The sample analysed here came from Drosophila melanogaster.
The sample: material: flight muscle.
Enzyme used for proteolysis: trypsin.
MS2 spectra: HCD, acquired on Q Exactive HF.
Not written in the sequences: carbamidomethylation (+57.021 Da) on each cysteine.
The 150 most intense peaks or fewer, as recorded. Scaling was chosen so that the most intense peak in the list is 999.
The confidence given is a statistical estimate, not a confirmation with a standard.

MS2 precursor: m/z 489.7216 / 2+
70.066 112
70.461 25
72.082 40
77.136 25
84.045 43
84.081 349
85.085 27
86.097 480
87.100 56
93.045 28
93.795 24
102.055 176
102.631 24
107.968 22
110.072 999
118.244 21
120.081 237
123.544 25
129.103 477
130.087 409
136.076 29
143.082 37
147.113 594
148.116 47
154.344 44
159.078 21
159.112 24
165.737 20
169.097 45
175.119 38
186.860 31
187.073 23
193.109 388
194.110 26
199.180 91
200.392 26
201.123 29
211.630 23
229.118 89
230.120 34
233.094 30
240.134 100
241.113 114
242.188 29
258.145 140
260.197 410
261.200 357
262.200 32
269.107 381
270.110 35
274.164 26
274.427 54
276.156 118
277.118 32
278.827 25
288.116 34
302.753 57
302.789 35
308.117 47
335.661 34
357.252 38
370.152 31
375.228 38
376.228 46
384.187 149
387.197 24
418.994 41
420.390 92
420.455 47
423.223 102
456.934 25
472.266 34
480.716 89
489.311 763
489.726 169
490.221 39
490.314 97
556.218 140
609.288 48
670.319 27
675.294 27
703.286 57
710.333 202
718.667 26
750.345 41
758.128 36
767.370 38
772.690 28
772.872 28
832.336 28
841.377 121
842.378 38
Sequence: HMTGEFEK
Probability: 99%
Next best: none found
Calculated monoisotopic mass: 977.4277 Da | Bond coverage: 6 of 7 | From protein: GTP-binding nuclear protein Ran (Ran, Q9VZ23) | Precursor neutral mass: 977.429 Da | Stretches of unproven order: G4-E5
Matched peaks:
- immonium E-H2O, 84.045
- immonium K-NH3, 84.081
- immonium K-NH3 isotope, 85.085
- immonium E, 102.055
- immonium H, 110.072
- immonium F, 120.081
- y1-H2O, 129.103
- y1-NH3, 130.087
- y1, 147.113
- y1 isotope, 148.116
- internal TG, 159.078
- internal GE, 187.073
- internal MT, 233.094
- a2, 241.113
- y2-H2O, 258.145
- b2, 269.107
- internal TGE-H2O, 270.110
- y2, 276.156
- internal EF, 277.118
- internal TGE, 288.116
- b3, 370.152
- y3, 423.223
- precursor-H2O++, 480.716
- b5, 556.218
- y5, 609.288
- a6, 675.294
- b6, 703.286
- y6, 710.333
- b7, 832.336
- y7, 841.377
- y7 isotope, 842.378